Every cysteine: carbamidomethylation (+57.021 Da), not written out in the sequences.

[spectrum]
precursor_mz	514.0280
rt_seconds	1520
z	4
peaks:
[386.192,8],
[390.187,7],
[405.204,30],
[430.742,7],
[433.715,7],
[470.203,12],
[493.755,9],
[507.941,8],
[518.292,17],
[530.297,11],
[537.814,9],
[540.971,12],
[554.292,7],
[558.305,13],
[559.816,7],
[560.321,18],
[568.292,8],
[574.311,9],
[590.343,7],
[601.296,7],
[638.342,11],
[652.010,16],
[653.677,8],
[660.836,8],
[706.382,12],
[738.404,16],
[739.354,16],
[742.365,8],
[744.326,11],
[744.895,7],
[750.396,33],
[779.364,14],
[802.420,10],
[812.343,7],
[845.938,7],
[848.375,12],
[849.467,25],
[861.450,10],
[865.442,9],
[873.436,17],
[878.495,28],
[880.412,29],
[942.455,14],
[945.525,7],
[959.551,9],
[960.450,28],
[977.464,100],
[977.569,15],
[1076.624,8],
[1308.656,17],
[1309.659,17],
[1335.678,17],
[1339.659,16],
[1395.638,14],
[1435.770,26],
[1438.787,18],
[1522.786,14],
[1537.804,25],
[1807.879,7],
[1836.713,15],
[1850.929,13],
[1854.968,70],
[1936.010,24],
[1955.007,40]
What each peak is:
390.187	y7^2
405.204	y4
518.292	y5
530.297	b9-17^2
652.010	y17^3
779.364	y7
802.420	b7-18
845.938	y15-17^2
880.412	y8
960.450	y9-17
977.464	y9
1076.624	b9
1854.968	y16
1936.010	y17-18
Proposed sequence: VVFRGFNKKPTCTIGNSK
Match confidence: very likely, 90%
Modifications: only the fixed ones
Chemical formula: C91H149N27O25S
Precursor error: -5.3 ppm
Explained intensity: 35%
Bond coverage: 7 of 17
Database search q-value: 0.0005
From protein: Fibroin 2C (A0A8K1W4D4)
Residues the ladder does not order: F3-K9, C12-T13, G15-K18

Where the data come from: Source species: Zeuxo ezoensis. Cleaved with trypsin. Instrument | timsTOF Pro.